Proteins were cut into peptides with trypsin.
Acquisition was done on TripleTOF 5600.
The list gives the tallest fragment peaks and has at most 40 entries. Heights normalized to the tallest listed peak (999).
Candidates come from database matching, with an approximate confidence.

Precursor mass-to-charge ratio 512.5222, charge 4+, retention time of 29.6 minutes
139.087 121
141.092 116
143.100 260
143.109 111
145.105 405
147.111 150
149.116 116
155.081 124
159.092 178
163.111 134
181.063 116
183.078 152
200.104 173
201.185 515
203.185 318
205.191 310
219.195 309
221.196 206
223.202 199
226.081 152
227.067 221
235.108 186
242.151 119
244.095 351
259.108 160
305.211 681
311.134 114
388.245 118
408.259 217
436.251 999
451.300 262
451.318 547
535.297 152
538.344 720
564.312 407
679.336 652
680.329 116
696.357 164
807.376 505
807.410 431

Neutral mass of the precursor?
2046.060 Da; that is (m/z − 1.00728) times 4.

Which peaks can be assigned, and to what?
451.318: y1, 538.344: y2, 436.251: b1, 564.312: b2, 679.336: b3, 408.259: a1, 305.211: tag ion

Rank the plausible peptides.
[+304.2054]-MQDQLQAQDFSK[+304.2054] (prob. 99%)

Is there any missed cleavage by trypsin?
Missed cleavages: none.

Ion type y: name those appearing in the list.
y1 and y2.